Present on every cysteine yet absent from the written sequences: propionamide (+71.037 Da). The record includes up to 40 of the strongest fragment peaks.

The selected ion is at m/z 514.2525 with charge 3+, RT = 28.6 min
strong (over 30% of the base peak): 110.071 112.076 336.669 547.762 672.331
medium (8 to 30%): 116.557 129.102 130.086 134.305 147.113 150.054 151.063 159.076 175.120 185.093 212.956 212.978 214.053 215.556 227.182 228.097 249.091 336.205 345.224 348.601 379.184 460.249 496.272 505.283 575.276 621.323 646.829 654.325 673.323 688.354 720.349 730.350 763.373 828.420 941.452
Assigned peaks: 175.120: y1 | 345.224: y3 | 460.249: y4 | 575.276: y5 | 672.331: y6 | 336.669: y6(2+) | 828.420: y7 | 547.762: y9(2+) | 646.829: y11(2+) | 720.349: y12(2+) | 249.091: b2 | 654.325: y6-18 | 688.354: y12-64(2+) | 185.093: b2-64 | 336.205: VVH internal | 110.071: Imm-H
Peptide matches: {"TM(+15.99)VVHEK(+27.99)PDDLGR": "90%"}
Molecular formula: C64H105N19O23S | Monoisotopic mass: 1539.7351 Da | Error: +0.3 ppm | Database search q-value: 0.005 | Precursor neutral mass: 1539.736 Da | Stretches of unproven order: H5-E6, L11-G12

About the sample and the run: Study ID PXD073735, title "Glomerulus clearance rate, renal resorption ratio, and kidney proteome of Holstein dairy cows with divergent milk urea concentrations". The material is from Bos taurus. Sample details: strain: German Holstein; material: kidney cortex and medulla; medium: total mixed ration, 15% crude protein. The protease used was trypsin. Instrument | Q Exactive HF.